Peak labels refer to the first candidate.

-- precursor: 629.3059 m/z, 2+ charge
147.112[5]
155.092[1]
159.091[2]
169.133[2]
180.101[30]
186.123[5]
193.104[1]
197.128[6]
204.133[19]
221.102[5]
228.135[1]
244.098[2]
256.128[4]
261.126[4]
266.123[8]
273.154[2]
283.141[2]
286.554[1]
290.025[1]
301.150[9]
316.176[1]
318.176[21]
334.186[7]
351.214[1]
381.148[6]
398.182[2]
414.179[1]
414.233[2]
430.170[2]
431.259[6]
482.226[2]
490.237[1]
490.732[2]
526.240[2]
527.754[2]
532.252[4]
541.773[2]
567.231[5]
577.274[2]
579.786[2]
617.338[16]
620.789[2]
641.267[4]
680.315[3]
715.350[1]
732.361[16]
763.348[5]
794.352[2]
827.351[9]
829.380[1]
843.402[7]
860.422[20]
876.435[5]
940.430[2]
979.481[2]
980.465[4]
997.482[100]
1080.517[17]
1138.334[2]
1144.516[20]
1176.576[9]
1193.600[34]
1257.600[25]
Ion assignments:
y(1) +K 147.112
y(2) +G 204.133
y(3) +N 318.176
y(4) +L 431.259
y(5) +W 617.338
y(6) +D 732.361
y(7) +Q 860.422
y(8) +H 997.482
y(9) +M(ox) 1144.516
b(2) +IM(ox) 261.126
b(3) +H 398.182
b(4) +Q 526.240
b(5) +D 641.267
b(6) +W 827.351
b(6)++ 414.179
b(7) +L 940.430
y(2)-H2O 186.123
y(3)-NH3 301.150
y(4)-NH3 414.233
y(7)-NH3 843.402
y(8)-H2O++ 490.237
y(8)-NH3++ 490.732
y(9)-CH4SO 1080.517
b(2)-CH4SO 197.128
b(3)-CH4SO 334.186
b(5)-CH4SO 577.274
b(6)-CH4SO 763.348
b(7)-CH4SO 876.435
precursor-NH3++ 620.789
precursor 1257.600
internal LN 228.135
internal HQ 266.123
internal HQD 381.148
internal QDW 430.170
internal HQDW 567.231
imm(W) 159.091
Assignment: IM(ox)HQDWLNGK (confidence 0.99)
Elemental formula: C55H84N16O16S; Monoisotopic mass: 1256.5972 Da; Cleavages seen: 9 of 9; Observed mass: 1256.597 Da

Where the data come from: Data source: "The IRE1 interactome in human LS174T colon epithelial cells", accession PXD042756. Sample source (organism): Homo sapiens. Affinity purification mass spectrometry in LS174T colon epithelial cells compared interaction partners of FLAG-tagged IRE1beta and IRE1alpha against empty-vector control cells. Transgene expression was induced with doxycycline, with three pulldown repeats per condition. Enzymatic digestion was performed using trypsin. Source instrument: Q Exactive. The software merged each recognised isotope cluster into one peak at charge 1.